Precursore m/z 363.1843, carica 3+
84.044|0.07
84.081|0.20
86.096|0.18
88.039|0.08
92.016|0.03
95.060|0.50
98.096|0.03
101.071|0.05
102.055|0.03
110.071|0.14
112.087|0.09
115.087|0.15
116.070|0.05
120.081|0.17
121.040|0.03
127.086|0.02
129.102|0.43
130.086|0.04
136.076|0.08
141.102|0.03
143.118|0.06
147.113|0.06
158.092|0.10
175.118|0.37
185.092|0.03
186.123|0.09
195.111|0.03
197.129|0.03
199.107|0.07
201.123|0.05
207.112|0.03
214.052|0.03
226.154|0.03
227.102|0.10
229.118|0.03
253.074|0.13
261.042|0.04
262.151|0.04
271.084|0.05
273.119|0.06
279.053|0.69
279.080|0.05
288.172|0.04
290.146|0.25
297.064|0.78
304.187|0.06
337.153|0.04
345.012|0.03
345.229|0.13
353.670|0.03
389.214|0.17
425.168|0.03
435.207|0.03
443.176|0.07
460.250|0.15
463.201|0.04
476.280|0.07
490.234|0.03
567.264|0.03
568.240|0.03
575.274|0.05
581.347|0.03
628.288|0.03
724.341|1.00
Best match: GKPETDAVDR (confidence 0.99)
Modified residues: none
Formula: C44H74N14O18
Calculated monoisotopic mass: 1086.5306 Da
Error: +0.5 ppm
Cleavages seen: 6 of 9
From protein: Tight junction protein 1 (Tjp1, P39447)
Identified fragments:
175.118,y1
290.146,y2
389.214,y3
195.111,y3++
460.250,y4
575.274,y5
186.123,b2
628.288,b6
158.092,y1-NH3
273.119,y2-NH3
84.044,Imm-E-H2O
84.081,Imm-K-NH3
88.039,Imm-D
102.055,Imm-E
112.087,Imm-R-NH3

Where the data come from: Species sampled: Mus musculus. The peptides result from digestion with trypsin. MS used: Q Exactive HF. These are deconvoluted peaks, so an ion of higher charge, the precursor included, can appear at its 1+ m/z.